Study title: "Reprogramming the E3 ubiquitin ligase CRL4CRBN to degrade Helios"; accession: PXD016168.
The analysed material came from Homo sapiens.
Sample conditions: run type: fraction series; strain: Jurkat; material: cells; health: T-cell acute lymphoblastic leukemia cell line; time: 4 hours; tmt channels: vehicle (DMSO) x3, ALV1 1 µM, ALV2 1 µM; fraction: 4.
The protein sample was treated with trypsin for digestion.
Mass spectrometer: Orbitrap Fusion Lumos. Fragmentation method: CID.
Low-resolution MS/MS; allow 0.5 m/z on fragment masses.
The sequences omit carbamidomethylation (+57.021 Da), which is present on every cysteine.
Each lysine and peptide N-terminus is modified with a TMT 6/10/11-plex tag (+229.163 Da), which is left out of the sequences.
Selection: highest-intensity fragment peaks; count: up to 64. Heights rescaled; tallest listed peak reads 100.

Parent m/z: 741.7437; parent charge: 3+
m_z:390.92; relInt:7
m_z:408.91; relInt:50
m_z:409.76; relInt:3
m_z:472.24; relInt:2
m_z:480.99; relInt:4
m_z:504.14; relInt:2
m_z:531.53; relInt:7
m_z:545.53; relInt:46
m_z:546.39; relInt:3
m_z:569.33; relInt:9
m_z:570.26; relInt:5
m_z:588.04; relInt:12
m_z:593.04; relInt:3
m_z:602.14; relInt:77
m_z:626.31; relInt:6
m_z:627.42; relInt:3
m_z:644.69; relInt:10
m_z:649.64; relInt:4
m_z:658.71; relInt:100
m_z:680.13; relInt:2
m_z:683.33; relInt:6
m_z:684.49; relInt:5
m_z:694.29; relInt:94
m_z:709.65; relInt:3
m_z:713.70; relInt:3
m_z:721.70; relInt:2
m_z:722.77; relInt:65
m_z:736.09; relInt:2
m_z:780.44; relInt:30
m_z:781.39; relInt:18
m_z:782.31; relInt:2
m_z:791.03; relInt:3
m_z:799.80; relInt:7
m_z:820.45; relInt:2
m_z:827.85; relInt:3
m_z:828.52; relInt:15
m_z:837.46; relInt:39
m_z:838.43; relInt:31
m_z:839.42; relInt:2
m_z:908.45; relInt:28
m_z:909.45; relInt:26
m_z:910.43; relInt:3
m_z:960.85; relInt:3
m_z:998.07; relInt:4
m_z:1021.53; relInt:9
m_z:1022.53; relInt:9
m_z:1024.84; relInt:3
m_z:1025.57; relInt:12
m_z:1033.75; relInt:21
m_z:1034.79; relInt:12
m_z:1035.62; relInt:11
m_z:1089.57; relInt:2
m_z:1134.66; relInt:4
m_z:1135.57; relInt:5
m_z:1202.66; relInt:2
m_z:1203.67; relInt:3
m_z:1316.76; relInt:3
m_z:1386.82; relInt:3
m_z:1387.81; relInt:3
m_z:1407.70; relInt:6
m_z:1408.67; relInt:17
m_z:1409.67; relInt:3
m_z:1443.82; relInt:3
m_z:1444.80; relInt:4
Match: GKGDGSELLAGPGGPPAER (99%)
Chemical formula: C90[13C]8H161N25[15N]2O31
Theoretical neutral mass: 2222.2061 Da
Precursor mass error: +1.4 ppm
Intensity explained: 69%
Bond coverage: 11 of 18
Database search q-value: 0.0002
Organism: Homo sapiens
Observed mass: 2222.209 Da
Stretches of unproven order: G1-D4, G5-S6, P16-R19
What each peak is: y4 = 472.24; y5 = 569.33; y6 = 626.31; y7 = 683.33; y8 = 780.44; y8++ = 390.92; y9 = 837.46; y10 = 908.45; y11 = 1021.53; y12 = 1134.66; y15 = 1407.70; b4++ = 408.91; b6++ = 480.99; b7 = 1089.57; b7++ = 545.53; b8 = 1202.66; b8++ = 602.14; b9++ = 658.71; b10 = 1386.82; b10++ = 694.29; b11 = 1443.82; b11++ = 722.77; y9-NH3 = 820.45; y8 isotope = 781.39